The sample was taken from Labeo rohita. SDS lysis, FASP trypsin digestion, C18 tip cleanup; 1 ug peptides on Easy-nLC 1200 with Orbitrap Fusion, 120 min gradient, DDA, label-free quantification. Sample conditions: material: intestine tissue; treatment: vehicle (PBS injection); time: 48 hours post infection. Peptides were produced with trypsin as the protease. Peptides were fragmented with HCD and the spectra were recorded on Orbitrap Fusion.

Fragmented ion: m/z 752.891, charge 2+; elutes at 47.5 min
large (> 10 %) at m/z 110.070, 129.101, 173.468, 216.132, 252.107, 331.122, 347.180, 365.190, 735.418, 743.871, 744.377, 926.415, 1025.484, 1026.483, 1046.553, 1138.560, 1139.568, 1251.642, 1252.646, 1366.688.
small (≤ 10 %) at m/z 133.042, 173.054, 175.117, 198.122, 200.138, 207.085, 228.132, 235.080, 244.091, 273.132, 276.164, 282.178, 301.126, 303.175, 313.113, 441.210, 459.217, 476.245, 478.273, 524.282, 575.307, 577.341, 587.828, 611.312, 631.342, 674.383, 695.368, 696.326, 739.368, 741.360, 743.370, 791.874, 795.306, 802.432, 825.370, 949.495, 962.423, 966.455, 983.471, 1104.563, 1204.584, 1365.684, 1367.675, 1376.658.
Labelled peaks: 175.117 [y1 +R], 276.164 [y2 +T], 476.245 [y4 +AE], 575.307 [y5 +V], 674.383 [y6 +V], 802.432 [y7 +Q], 949.495 [y8 +F], 1046.553 [y9 +P], 587.828 [y10^2 +K], 631.342 [y11^2 +S], 695.368 [y13^2 +GA], 173.054 [b2 +DG], 244.091 [b3 +A], 331.122 [b4 +S], 459.217 [b5 +K], 313.113 [b4-H2O], 441.210 [b5-H2O], 743.871 [parent-H2O^2], 744.377 [parent-NH3^2]
Putative peptide: DGASKPFQVVAETR [0.99]
PTMs: none
Chemical formula: C65H105N19O22
Monoisotopic mass: 1503.7682 Da
Cleavages seen: 12 of 13
Residues the ladder does not order: A11-E12